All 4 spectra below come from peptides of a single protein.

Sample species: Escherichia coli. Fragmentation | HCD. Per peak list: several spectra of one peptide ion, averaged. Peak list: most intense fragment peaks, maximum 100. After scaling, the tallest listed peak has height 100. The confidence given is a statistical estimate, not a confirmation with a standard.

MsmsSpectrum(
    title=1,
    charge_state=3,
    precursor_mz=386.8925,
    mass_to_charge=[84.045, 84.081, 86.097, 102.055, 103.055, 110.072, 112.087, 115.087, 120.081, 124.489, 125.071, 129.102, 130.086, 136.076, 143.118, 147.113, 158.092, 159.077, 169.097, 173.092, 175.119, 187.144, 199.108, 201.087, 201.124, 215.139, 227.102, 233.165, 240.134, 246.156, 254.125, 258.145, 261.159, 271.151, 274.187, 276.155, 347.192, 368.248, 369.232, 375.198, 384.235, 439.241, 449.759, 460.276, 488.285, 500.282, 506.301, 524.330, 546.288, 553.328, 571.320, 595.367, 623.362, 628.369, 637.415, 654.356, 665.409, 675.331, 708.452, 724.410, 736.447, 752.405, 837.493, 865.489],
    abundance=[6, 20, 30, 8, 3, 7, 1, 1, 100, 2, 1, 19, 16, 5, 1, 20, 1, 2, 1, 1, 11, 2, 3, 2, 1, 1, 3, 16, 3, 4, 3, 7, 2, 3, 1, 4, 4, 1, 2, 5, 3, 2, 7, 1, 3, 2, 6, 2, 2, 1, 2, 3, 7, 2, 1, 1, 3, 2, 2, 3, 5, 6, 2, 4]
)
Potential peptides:
  FLNRPALAEK - 99%
Ion assignments:
immonium E-18	84.05
immonium K-17	84.08
immonium L/I	86.10
immonium E	102.06
immonium R-17	112.09
immonium F	120.08
y1-18	129.10
y1-17	130.09
y1	147.11
internal-PA	169.10
internal-AE-28	173.09
internal-AE	201.09
a2	233.17
y2-18	258.15
b2	261.16
internal-NR	271.15
y2	276.16
y3	347.19
b3	375.20
internal-LNR	384.24
internal-NRPA	439.24
y8^2	449.76
y4	460.28
y9^2	506.30

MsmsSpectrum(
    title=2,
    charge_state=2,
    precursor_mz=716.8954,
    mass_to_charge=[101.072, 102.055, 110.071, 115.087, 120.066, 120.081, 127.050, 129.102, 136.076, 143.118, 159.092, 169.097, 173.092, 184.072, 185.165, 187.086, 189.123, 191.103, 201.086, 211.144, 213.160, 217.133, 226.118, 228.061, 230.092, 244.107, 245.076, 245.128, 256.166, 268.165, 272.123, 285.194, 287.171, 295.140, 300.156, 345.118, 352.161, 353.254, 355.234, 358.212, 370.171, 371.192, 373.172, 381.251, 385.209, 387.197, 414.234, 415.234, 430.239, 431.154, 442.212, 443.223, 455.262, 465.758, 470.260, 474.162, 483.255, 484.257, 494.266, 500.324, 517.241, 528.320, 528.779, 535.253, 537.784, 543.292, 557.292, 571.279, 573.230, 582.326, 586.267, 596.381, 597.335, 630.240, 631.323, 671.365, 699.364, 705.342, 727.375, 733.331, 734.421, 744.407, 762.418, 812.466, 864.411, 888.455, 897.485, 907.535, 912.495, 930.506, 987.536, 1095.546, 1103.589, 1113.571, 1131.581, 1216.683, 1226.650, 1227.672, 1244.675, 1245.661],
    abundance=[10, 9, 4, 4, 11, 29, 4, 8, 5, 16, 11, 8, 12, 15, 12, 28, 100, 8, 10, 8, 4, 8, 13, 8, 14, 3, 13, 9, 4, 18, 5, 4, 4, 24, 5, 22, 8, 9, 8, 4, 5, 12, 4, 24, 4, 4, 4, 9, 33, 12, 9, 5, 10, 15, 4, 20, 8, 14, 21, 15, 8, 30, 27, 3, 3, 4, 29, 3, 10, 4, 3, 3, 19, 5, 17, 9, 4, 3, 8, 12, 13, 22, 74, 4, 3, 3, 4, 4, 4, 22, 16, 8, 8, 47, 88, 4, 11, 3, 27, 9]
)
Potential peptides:
  FPIGISFPAGSGLVA - 95%
Ion assignments:
immonium F	120.08
internal-PA	169.10
internal-LV-28	185.17
y2	189.12
internal-PI	211.14
internal-LV	213.16
a2	217.13
internal-PAG	226.12
b2	245.13
internal-PIG	268.17
b3	358.21
internal-PAGSG	370.17
internal-PIGI	381.25
b4	415.23
internal-PAGSGL	483.26
a5	500.32
b5	528.32
b6-18	597.34
a7	734.42
b7-18	744.41
b7	762.42
b9-18	912.50
b9	930.51
b10	987.54
a12	1103.59
b12-18	1113.57
b12	1131.58
a13	1216.68
b13-18	1226.65
b13-18 iso1	1227.67
b13	1244.68
b13 iso1	1245.66

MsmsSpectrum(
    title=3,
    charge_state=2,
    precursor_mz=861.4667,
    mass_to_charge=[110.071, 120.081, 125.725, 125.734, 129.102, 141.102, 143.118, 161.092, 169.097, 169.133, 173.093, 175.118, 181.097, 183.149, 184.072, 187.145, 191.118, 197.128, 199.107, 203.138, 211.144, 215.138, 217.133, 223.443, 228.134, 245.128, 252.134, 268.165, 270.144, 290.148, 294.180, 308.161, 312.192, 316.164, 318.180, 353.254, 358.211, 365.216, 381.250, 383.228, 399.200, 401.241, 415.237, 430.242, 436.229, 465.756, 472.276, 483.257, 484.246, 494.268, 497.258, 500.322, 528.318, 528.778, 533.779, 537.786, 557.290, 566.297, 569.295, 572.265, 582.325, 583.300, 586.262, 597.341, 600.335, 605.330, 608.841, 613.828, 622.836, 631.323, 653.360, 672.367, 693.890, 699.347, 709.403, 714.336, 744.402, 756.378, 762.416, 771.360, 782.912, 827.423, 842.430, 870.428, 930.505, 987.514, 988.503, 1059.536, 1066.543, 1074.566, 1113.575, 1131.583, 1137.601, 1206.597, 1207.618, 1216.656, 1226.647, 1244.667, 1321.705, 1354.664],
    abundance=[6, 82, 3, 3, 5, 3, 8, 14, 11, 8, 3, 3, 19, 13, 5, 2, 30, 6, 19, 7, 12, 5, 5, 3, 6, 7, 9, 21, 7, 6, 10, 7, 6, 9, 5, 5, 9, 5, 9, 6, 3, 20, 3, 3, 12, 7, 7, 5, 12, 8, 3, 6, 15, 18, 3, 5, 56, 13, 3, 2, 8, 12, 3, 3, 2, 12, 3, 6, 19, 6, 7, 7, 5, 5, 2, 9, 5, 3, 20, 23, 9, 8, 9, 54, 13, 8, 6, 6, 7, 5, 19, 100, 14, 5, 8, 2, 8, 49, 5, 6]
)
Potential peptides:
  FPIGISFPAGSGLVAFAA - 98%
Ion assignments:
immonium F	120.08
y2	161.09
a2	217.13
b2	245.13
internal-PIG	268.17
y3-18	290.15
y3	308.16
internal-FPA	316.16
internal-VAF	318.18
b3	358.21
internal-PIGI	381.25
b4	415.24
internal-PAGSGL	483.26
a5	500.32
b5	528.32
b6-18	597.34
b7-18	744.40
b7	762.42
b9	930.51
b10	987.51
b10 iso1	988.50
b11	1074.57
b12-18	1113.58
b12	1131.58
a13	1216.66
b13-18	1226.65
b13	1244.67

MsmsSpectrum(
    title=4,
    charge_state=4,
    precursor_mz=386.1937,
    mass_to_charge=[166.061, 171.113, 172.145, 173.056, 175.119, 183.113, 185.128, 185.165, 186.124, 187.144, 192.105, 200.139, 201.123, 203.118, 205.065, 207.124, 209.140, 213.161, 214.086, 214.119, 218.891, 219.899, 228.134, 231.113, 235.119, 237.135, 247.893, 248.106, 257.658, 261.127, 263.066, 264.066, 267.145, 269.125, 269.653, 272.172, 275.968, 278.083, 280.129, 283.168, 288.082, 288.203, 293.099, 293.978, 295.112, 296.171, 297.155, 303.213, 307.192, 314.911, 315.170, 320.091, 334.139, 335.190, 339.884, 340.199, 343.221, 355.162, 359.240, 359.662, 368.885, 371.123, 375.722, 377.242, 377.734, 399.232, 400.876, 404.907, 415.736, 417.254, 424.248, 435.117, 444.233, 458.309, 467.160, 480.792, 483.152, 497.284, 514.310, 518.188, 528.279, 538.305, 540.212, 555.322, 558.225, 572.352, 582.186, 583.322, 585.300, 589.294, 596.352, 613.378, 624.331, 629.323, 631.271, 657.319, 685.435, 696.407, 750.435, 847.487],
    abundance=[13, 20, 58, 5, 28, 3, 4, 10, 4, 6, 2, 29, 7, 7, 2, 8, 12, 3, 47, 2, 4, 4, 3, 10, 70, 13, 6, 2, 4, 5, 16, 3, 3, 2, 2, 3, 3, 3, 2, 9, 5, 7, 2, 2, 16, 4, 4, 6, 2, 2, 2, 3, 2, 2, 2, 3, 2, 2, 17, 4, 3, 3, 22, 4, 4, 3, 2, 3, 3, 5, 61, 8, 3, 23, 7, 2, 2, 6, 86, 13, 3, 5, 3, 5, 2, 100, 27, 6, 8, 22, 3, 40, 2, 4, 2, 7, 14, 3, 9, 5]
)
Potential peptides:
  FM(ox)GDDIPHVPNKR - 99%
Ion assignments:
y1	175.12
b2-64	231.11
y4^2	257.66
y7^3	283.17
internal-GDD	288.08
b2	295.11
y2	303.21
y5^2	307.19
internal-M(ox)GD	320.09
internal-PNK	340.20
y6^2	375.72
y7-17^2	415.74
y3	417.25
y7^2	424.25
internal-M(ox)GDD	435.12
b4	467.16
y8^2	480.79
y4-17	497.28
y4	514.31
b5-64	518.19
y9^2	538.31
b5	582.19
y5-17	596.35
y5	613.38
y11^2	624.33
b6-64	631.27
y6	750.44
y7	847.49

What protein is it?
Aconitate hydratase B (acnB, P36683).

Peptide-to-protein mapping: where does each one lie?
FLNRPALAEK (156-165), FMGDDIPHVPNKR (256-268), FPIGISFPAGSGLVA (502-516), FPIGISFPAGSGLVAFAA (502-519).

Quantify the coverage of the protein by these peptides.
The protein has 865 residues and they cover 41 of them (5%).